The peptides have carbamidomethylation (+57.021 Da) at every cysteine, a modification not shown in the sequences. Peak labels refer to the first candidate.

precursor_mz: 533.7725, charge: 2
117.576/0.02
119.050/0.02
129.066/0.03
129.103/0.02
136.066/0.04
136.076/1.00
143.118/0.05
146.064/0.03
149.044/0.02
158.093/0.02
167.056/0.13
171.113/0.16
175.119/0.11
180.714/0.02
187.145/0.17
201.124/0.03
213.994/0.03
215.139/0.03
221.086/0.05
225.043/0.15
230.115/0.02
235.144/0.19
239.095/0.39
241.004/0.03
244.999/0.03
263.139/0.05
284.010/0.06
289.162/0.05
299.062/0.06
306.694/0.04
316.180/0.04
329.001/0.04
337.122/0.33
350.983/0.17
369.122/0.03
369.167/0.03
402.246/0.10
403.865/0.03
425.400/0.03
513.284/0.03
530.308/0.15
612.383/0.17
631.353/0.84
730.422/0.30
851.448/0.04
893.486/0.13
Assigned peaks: 136.076 = Imm-Y, 146.064 = a(1), 158.093 = y(1)-NH3, 175.119 = y(1), 201.124 = internal VT, 230.115 = internal TQ, 235.144 = internal YV-CO, 263.139 = internal YV, 289.162 = y(2), 316.180 = y(5)++, 337.122 = b(2), 402.246 = y(3), 513.284 = y(4)-NH3, 530.308 = y(4), 631.353 = y(5), 730.422 = y(6), 893.486 = y(7)
What it could be: {"[+42.0106]-MYVTQLNR": "99%"}
Modified residues: acetylation on the N-terminus; Elemental formula: C46H75N13O14S; Theoretical neutral mass: 1065.5277 Da; Matched intensity: 62%; Cleavages seen: 7 of 7; Source protein: Protoheme IX farnesyltransferase, mitochondrial (COX10, Q12887); Position in protein: 59-66; Species: Homo sapiens; Residues whose order the peaks leave open: none

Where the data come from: The sample was sourced from Homo sapiens. Enzyme used for proteolysis: trypsin. The spectra were recorded with HCD fragmentation.